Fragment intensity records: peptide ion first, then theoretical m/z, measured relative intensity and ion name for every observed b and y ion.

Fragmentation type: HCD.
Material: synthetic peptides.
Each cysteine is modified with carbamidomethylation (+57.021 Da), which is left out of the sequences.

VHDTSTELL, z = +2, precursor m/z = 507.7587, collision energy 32
132.1019 65 y1,
237.1346 27 b2,
245.1860 30 y2,
352.1616 22 b3,
453.2092 19 b4,
540.2413 13 b5,
641.2889 16 b6,
770.3315 100 b7,
883.4156 18 b8

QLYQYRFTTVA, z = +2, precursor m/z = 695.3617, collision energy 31
189.1234 28 y2,
242.1499 39 b2,
290.1711 3 y3,
405.2133 25 b3,
500.2560 2 b7++,
533.2719 9 b4,
550.7798 3 b8++,
574.7904 11 y9++,
601.3036 5 b9++,
650.8379 4 b10++,
694.3882 17 y6,
696.3351 2 b5,
852.4363 5 b6,
857.4516 34 y7,
985.5101 38 y8,
999.5047 3 b7,
1100.5524 8 b8,
1148.5735 100 y9,
1201.6000 16 b9,
1261.6576 7 y10

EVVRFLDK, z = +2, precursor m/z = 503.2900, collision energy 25
147.1128 100 y1,
229.1183 30 b2,
262.1397 64 y2,
328.1867 2 b3,
339.7003 2 y5++,
375.2238 8 y3,
389.2345 12 y6++,
438.7687 34 y7++,
484.2878 10 b4,
522.2922 11 y4,
631.3562 13 b5,
678.3933 13 y5,
744.4403 35 b6,
777.4617 40 y6,
859.4672 87 b7,
876.5302 2 y7

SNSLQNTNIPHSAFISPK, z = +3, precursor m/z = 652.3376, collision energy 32
147.1128 4 y1,
202.0822 50 b2,
244.1656 27 y2,
289.1143 29 b3,
331.1976 19 y3,
402.1983 4 b4,
443.7427 7 y8++,
492.2691 24 y9++,
548.8111 4 y10++,
591.3501 5 y5,
605.8326 4 y11++,
656.3564 8 y12++,
662.3872 5 y6,
713.3779 19 y13++,
749.4192 13 y7,
777.4072 10 y14++,
833.9492 3 y15++,
877.4652 7 y16++,
886.4781 8 y8,
983.5309 100 y9,
1096.6150 6 y10,
1210.6578 5 y11,
1311.7056 3 y12,
1425.7485 1 y13

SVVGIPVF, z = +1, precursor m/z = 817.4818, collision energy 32
166.0863 2 y1,
187.1077 24 b2,
265.1547 12 y2,
286.1761 13 b3,
343.1976 90 b4,
362.2074 100 y3,
456.2816 8 b5,
475.2915 2 y4

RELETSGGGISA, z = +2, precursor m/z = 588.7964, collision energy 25
177.0870 76 y2,
290.1711 4 y3,
347.1925 1 y4,
399.2350 2 b3,
415.7038 5 b8++,
444.2145 19 b9++,
461.2354 2 y6,
500.7565 16 b10++,
528.2776 8 b4,
544.2725 50 b11++,
548.2675 2 y7,
629.3253 7 b5,
649.3151 2 y8,
716.3574 8 b6,
773.3788 5 b7,
830.4003 10 b8,
887.4218 84 b9,
1000.5058 100 b10,
1087.5378 2 b11

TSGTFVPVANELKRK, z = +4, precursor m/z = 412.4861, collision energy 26
147.1128 1 y1,
189.0870 2 b2,
246.1084 1 b3,
272.7001 2 y4++,
303.2139 2 y2,
347.1561 4 b4,
352.2171 48 y9+++,
394.2429 2 y6++,
429.7614 16 y7++,
431.3089 2 y3,
479.2956 15 y8++,
494.2245 14 b5,
527.8220 100 y9++,
544.3929 2 y4,
593.2930 1 b6,
673.4355 1 y5,
787.4785 2 y6,
858.5156 7 y7,
957.5840 1 y8

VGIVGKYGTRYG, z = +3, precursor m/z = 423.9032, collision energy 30
157.0972 16 b2,
239.1026 2 y2,
270.1812 14 b3,
358.6718 1 y6++,
395.2037 3 y3,
422.7192 21 y7++,
451.2299 55 y8++,
496.2514 6 y4,
500.7642 84 y9++,
553.2729 58 y5,
557.3062 17 y10++,
585.8170 100 y11++,
716.3362 94 y6,
844.4312 10 y7,
901.4526 51 y8,
1000.5211 13 y9

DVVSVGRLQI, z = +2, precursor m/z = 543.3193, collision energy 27
215.1026 54 b2,
314.1711 18 b3,
343.2214 5 y6++,
386.7374 1 y7++,
401.2031 8 b4,
436.2716 8 y8++,
500.2715 1 b5,
529.3456 9 y4,
557.2930 2 b6,
586.3671 79 y5,
685.4355 30 y6,
772.4676 100 y7,
871.5359 46 y8

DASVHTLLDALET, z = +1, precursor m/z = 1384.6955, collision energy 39
187.0713 26 b2,
274.1034 48 b3,
373.1718 6 b4,
510.2307 100 b5,
611.2784 95 b6,
724.3624 18 b7,
837.4465 10 b8,
952.4734 24 b9,
1023.5106 8 b10

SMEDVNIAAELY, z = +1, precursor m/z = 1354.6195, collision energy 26
348.1224 3 b3,
463.1493 12 b4,
495.2449 2 y4,
562.2177 19 b5,
566.2820 2 y5,
676.2607 34 b6,
679.3661 7 y6,
789.3447 100 b7,
793.4091 9 y7,
860.3818 45 b8,
931.4189 44 b9,
1060.4615 82 b10,
1173.5457 43 b11

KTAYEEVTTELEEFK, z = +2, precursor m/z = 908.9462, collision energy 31
147.1128 37 y1,
230.1499 31 b2,
294.1812 97 y2,
301.1870 18 b3,
423.2238 38 y3,
464.2504 21 b4,
548.2820 3 y9++,
552.2664 38 y4,
576.7746 7 b10++,
593.2930 31 b5,
633.3167 8 b11++,
665.3505 48 y5,
677.3246 3 y11++,
697.8380 10 b12++,
722.3356 32 b6,
762.3592 3 b13++,
794.3931 30 y6,
821.4039 48 b7,
835.8934 3 b14++,
895.4407 45 y7,
922.4517 17 b8,
996.4884 100 y8,
1023.4993 14 b9,
1095.5569 55 y9,
1152.5419 38 b10,
1224.5994 73 y10,
1265.6260 21 b11,
1353.6420 76 y11,
1394.6686 21 b12,
1516.7053 49 y12,
1523.7112 32 b13,
1587.7424 68 y13,
1670.7795 17 b14,
1688.7902 51 y14

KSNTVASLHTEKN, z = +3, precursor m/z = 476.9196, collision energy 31
133.0608 93 y1,
216.1343 21 b2,
261.1557 43 y2,
314.6561 100 y5++,
431.2249 14 b4,
450.2327 21 y8++,
469.7563 36 b9++,
491.2460 86 y4,
499.7669 14 y9++,
520.2802 29 b10++,
530.2933 21 b5,
550.2908 21 y10++,
584.8015 36 b11++,
601.3304 21 b6,
607.3122 21 y11++,
628.3049 79 y5,
648.8489 36 b12++,
650.8282 50 y12++,
688.3624 36 b7,
801.4465 64 b8,
828.4210 29 y7,
899.4581 71 y8

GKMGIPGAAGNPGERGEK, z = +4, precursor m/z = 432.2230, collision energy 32
147.1128 12 y1,
186.1237 13 b2,
292.6649 4 b6++,
317.1642 6 b3,
333.1768 2 y3,
374.1856 14 b4,
386.7010 70 y7++,
413.8741 39 y13+++,
443.7225 10 y8++,
472.2332 23 y9++,
487.2697 32 b5,
489.2780 9 y4,
507.7518 34 y10++,
543.2703 20 y11++,
571.7811 56 y12++,
618.3206 8 y5,
619.3033 1 b14++,
620.3074 14 y13++,
641.3439 11 b7,
675.3420 23 y6,
712.3810 6 b8,
772.3948 100 y7,
886.4377 11 y8,
943.4592 16 y9,
1014.4963 7 y10,
1142.5549 3 y12